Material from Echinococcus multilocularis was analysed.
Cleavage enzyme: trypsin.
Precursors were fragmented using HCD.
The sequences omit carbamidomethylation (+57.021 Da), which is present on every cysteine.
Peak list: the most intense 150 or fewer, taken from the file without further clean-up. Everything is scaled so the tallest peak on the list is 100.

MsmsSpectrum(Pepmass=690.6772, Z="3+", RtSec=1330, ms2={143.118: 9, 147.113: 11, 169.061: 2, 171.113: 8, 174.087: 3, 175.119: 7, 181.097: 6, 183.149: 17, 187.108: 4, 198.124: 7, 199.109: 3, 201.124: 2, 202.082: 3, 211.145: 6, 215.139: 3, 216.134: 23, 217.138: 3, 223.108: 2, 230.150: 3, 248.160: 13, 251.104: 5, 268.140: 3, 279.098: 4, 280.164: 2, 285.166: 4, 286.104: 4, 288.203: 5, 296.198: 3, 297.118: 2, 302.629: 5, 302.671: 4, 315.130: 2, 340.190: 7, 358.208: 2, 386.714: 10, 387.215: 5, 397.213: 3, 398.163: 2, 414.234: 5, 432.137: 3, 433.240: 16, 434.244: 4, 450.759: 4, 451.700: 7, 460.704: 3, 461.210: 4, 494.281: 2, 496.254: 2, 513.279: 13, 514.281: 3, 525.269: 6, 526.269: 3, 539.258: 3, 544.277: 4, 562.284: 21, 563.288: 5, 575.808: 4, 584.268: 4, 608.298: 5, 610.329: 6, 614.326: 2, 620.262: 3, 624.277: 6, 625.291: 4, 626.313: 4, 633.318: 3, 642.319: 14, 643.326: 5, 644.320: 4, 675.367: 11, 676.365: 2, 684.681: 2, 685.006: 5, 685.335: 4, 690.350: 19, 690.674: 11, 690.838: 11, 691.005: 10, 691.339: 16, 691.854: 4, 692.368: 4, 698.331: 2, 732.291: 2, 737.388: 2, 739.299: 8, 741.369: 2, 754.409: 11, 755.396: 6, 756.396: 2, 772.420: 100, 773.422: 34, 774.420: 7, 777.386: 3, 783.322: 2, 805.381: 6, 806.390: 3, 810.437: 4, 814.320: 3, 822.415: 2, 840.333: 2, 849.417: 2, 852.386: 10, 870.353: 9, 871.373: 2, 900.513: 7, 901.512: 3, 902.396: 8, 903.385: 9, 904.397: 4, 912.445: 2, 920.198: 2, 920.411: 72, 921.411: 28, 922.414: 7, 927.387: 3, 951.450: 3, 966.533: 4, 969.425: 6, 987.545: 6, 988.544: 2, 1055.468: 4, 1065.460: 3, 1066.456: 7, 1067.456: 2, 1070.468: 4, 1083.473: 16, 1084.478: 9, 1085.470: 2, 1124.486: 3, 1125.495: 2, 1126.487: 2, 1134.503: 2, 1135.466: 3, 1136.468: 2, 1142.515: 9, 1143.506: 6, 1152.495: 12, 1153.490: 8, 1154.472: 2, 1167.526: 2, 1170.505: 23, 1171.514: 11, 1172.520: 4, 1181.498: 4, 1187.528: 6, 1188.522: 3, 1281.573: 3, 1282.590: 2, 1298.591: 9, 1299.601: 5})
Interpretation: QRIDEYDYSKPIEGQTK
Probability: 0.99
Modifications: none
Formula: C90H140N24O32
Theoretical neutral mass: 2069.0065 Da
Precursor error: +1.6 ppm
Intensity explained: 72%
Observed mass: 2069.010 Da
Order not shown by the fragments: Q1-R2, I3-D4, G14-Q15
Marked peaks: 147.113 is y1; 183.149 is PI-CO internal; 198.124 is SK-H2O internal; 211.145 is PI internal; 216.134 is SK internal; 217.138 is SK internal iso1; 223.108 is YS-CO internal; 230.150 is y2-H2O; 248.160 is y2; 251.104 is YS internal; 268.140 is b2-NH3; 279.098 is YD internal; 285.166 is b2; 297.118 is EGQ-H2O internal; 315.130 is EGQ internal; 358.208 is y3-H2O; 386.714 is y7++; 387.215 is y7++ iso1; 433.240 is y4; 434.244 is y4 iso1; 450.759 is y8++; 451.700 is b7-H2O++; 460.704 is b7++; 494.281 is y9++; 496.254 is b4-NH3; 513.279 is b4; 514.281 is b4 iso1; 525.269 is PIEGQ internal; 526.269 is PIEGQ internal iso1; 544.277 is y5-H2O; 562.284 is y5; 563.288 is y5 iso1; 575.808 is y10++; 614.326 is a5; 625.291 is b5-NH3; 626.313 is PIEGQT internal; 633.318 is y11++; 642.319 is b5; 643.326 is b5 iso1; 675.367 is y6; 676.365 is y6 iso1; 685.006 is parent-NH3+++; 685.335 is parent-NH3+++ iso1; 690.674 is parent+++; 691.005 is parent+++ iso1; 691.339 is parent+++ iso2; 698.331 is b11++; 754.409 is y7-H2O; 755.396 is y7-NH3; 756.396 is y7-NH3 iso1; 772.420 is y7; 773.422 is y7 iso1; 774.420 is y7 iso2; 777.386 is a6; 805.381 is b6; 806.390 is b6 iso1; 900.513 is y8; 901.512 is y8 iso1; 902.396 is b7-H2O; 903.385 is b7-NH3; 920.411 is b7; 921.411 is b7 iso1; 922.414 is b7 iso2; 987.545 is y9; 988.544 is y9 iso1; 1065.460 is b8-H2O; 1066.456 is b8-NH3; 1067.456 is b8-NH3 iso1; 1083.473 is b8; 1084.478 is b8 iso1; 1142.515 is a9; 1152.495 is b9-H2O; 1153.490 is b9-H2O iso1; 1170.505 is b9; 1171.514 is b9 iso1; 1172.520 is b9 iso2; 1281.573 is b10-NH3; 1298.591 is b10; 1299.601 is b10 iso1